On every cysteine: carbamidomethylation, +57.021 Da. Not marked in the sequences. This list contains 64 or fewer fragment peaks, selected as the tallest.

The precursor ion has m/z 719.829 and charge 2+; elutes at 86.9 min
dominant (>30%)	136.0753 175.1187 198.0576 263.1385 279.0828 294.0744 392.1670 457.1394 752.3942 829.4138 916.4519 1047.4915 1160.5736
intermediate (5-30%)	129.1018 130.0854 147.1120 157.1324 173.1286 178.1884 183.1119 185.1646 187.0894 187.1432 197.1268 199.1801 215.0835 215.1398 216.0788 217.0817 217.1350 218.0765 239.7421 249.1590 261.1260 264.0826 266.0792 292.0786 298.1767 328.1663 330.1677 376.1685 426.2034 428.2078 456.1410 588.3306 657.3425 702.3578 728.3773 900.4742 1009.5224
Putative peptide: MM(ox)LMSTATAFYR
Reliability: 0.50
Alternative assignments: M(ox)MLMSTATAFYR (0.50)
Neutral mass: 1437.643 Da
Peaks accounted for (top candidate): immonium Y at 136.0753, y1 at 175.1187, b2-CH4SO at 215.0835, internal M(ox)L at 261.1260, b2 at 279.0828, b3-CH4SO at 328.1663, b3 at 392.1670, y6 at 728.3773, y7 at 829.4138, y8 at 916.4519, y9 at 1047.4915, y10 at 1160.5736

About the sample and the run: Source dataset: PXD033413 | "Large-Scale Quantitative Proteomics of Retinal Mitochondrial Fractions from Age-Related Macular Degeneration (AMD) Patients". Organism: Homo sapiens. Recorded for this sample: material: retinal pigment epithelium, organelle-enriched fraction; clinical group: early AMD (Minnesota Grading System stage 2). The digesting enzyme was trypsin. Which instrument? Orbitrap Fusion Lumos.